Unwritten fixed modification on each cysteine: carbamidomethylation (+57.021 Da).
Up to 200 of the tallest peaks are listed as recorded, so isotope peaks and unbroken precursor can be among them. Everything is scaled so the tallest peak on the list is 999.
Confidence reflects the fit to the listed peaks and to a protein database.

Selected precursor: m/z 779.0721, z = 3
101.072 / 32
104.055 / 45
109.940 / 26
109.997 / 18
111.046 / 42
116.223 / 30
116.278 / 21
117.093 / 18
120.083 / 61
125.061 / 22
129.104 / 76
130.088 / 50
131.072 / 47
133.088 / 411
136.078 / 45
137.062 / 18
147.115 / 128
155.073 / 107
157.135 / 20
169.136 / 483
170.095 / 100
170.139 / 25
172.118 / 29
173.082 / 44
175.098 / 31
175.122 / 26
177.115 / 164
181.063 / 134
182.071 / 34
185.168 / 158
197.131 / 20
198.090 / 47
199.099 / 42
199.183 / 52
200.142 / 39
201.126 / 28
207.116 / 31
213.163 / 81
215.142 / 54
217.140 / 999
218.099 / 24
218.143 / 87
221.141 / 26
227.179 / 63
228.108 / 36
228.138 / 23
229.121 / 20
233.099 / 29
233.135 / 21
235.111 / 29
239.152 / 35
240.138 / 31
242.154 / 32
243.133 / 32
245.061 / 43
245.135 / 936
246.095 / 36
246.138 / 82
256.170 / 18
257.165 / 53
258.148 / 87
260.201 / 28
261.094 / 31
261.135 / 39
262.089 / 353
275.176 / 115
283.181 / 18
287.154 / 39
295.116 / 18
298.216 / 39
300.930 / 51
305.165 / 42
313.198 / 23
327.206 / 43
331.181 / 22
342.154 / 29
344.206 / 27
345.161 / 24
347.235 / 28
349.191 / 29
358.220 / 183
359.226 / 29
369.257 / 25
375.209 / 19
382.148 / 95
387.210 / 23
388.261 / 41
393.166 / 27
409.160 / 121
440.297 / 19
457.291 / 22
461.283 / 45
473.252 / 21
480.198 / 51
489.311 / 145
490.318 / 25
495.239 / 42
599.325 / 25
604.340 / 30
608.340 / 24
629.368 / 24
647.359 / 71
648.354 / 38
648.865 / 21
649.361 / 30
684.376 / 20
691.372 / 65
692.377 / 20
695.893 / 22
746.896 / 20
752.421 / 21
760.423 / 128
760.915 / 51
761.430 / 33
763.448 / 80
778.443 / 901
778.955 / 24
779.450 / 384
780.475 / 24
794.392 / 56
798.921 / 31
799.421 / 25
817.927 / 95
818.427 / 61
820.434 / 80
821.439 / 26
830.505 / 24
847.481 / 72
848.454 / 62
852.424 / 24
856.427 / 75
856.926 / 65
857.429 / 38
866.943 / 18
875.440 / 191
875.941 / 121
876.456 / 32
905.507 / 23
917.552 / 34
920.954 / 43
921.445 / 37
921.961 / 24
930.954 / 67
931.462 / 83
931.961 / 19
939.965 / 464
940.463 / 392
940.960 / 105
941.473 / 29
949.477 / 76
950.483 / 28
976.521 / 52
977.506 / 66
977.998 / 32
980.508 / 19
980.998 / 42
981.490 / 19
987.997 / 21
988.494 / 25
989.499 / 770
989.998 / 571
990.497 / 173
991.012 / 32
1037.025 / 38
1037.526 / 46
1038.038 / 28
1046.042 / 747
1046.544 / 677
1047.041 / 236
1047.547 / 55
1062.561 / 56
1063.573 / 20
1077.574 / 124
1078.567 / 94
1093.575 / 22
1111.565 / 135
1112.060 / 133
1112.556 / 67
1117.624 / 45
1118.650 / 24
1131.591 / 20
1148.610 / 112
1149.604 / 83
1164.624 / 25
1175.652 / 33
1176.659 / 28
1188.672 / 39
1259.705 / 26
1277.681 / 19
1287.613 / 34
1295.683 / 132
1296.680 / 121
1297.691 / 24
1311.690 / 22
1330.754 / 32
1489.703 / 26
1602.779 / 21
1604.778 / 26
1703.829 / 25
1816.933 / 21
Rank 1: IMIVEDDETIRDTISDTLQK
ID confidence: very high, 99%
Calculated monoisotopic mass: 2334.1625 Da | Precursor mass error: +13.7 ppm | Intensity explained: 51% | Taxon: Carnobacterium divergens | Measured neutral mass: 2334.194 Da | Order taken from the database: D7-E8, T9-D12, T13-I14
Ion assignments: 147.115 -> y(1) | 275.176 -> y(2) | 388.261 -> y(3) | 489.311 -> y(4) | 604.340 -> y(5) | 691.372 -> y(6) | 905.507 -> y(8) | 695.893 -> y(12)^2 | 817.927 -> y(14)^2 | 875.440 -> y(15)^2 | 939.965 -> y(16)^2 | 989.499 -> y(17)^2 | 1046.042 -> y(18)^2 | 1111.565 -> y(19)^2 | 245.135 -> b(2) | 358.220 -> b(3) | 457.291 -> b(4) | 129.104 -> y(1)-18 | 130.088 -> y(1)-17 | 257.165 -> y(2)-18 | 258.148 -> y(2)-17 | 930.954 -> y(16)-18^2 | 217.140 -> a(2) | 185.168 -> int(IV-28) | 197.131 -> int(TI-18) | 201.126 -> int(IS) | 213.163 -> int(IV) | 215.142 -> int(TI) | 229.121 -> int(VE) | 242.154 -> int(LQ) | 344.206 -> int(MIV) | 473.252 -> int(MIVE) | 101.072 -> immonium Q | 104.055 -> immonium M | 218.143 -> a(2)+i | 246.138 -> b(2)+i | 359.226 -> b(3)+i | 490.318 -> y(4)+i | 692.377 -> y(6)+i | 818.427 -> y(14)^2+i | 875.941 -> y(15)^2+i | 931.462 -> y(16)-18^2+i | 931.961 -> y(16)-18^2+2i | 940.463 -> y(16)^2+i | 940.960 -> y(16)^2+2i | 989.998 -> y(17)^2+i | 990.497 -> y(17)^2+2i | 1046.544 -> y(18)^2+i | 1047.041 -> y(18)^2+2i | 1047.547 -> y(18)^2+3i | 1112.060 -> y(19)^2+i | 1112.556 -> y(19)^2+2i
Probably mixed in: NM[Oxidation]FATESIWNSIK (2+, m/z 778.89): 260.201 -> y(2) | 262.089 -> b(2) | 347.235 -> y(3) | 409.160 -> b(3) | 480.198 -> b(4) | 647.359 -> y(5) | 847.481 -> y(7) | 976.521 -> y(8) | 1077.574 -> y(9) | 1148.610 -> y(10) | 1295.683 -> y(11)

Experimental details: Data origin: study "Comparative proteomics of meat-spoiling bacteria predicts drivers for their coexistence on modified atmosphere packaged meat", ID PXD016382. The sample: material: bacterial cells; medium: meat simulation medium; time: exponential growth phase. The peptides come from proteins digested with trypsin. Fragmentation by HCD; spectra measured on Q Exactive HF-X.